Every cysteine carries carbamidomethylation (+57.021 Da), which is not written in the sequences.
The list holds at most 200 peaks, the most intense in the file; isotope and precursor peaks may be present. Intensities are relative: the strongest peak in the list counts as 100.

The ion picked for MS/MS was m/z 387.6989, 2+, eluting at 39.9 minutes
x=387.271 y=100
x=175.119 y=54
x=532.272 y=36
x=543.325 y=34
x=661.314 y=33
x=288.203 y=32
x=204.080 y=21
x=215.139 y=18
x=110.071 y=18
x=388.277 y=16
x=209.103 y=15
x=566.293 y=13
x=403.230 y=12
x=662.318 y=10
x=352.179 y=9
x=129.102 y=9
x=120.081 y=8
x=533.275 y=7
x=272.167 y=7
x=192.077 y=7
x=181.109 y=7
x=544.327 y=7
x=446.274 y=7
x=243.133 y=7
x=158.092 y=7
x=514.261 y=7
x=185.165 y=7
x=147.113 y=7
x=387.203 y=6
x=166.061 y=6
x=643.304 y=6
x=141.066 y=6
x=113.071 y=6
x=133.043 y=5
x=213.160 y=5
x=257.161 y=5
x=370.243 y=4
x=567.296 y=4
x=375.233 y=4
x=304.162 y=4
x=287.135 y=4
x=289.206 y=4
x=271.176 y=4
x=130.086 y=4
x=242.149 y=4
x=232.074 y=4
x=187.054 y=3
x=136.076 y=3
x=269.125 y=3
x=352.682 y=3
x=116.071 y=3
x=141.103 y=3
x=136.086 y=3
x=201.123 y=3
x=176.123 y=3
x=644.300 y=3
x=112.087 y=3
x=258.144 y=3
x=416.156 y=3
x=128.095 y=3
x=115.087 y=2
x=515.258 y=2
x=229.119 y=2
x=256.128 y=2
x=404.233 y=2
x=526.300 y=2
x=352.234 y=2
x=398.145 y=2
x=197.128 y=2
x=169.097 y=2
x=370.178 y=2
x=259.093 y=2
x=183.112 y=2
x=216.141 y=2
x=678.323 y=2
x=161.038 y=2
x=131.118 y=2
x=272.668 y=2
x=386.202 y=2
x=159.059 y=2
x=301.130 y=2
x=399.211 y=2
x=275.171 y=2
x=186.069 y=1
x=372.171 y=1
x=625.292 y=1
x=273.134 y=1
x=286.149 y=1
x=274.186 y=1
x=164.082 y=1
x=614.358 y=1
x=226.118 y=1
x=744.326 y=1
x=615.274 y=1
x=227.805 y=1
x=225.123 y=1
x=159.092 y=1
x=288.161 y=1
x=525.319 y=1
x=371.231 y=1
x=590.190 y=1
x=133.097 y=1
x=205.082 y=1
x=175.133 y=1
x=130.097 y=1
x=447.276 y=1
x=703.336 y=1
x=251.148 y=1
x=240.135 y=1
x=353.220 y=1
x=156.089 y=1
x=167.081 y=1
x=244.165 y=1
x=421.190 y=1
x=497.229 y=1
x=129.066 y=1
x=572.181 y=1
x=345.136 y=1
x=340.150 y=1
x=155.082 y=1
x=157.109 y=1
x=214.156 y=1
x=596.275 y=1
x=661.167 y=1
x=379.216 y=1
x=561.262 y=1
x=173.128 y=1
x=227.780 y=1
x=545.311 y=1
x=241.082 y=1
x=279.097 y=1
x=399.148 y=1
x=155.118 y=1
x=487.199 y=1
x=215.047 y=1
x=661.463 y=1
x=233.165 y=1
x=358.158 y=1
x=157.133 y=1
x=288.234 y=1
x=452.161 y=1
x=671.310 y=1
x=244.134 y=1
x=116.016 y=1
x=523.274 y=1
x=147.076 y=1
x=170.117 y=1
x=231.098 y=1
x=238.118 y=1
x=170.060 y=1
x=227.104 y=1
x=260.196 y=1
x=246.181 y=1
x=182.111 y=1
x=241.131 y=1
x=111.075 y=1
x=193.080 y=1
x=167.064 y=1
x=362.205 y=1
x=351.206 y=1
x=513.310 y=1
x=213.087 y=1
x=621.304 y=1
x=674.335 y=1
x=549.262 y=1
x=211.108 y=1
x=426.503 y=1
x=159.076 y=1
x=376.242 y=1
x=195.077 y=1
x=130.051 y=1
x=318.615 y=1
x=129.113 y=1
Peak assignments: y1 +R (175.119), y2 +I (288.203), y3 +S (375.233), y4 +A (446.274), y5 +P (543.325), y5++ (272.167), y6 +A (614.358), b2 +CA (232.074), b5 +PAS (487.199), y1-H2O (157.109), y1-NH3 (158.092), y2-NH3 (271.176), y5-H2O (525.319), y5-NH3 (526.300), a1 (133.043), a2 (204.080), a3 (301.130), internal PAS-H2O (238.118), internal APA (240.135), internal PAS (256.128), imm R-NH3 (112.087), imm R (129.113), y1 13C (176.123), a2 13C (205.082), y5++ 13C (272.668), y2 13C (289.206), y4 13C (447.276), y5 13C (544.327)
Proposed sequence: CAPASIR, firm, 99%
Mods: only the fixed ones
Chemical formula: C31H55N11O10S
Calculated mass: 773.3854 Da
Bond coverage: 6 of 6
Source protein: Alkyldihydroxyacetonephosphate synthase, peroxisomal (Agps, Q8C0I1)
Residues: 400-406
Protein's organism: Mus musculus
Residues the ladder does not order: none

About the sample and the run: Sample species: Mus musculus. Proteolysis: trypsin. Instrument: Orbitrap Exploris 480, HCD.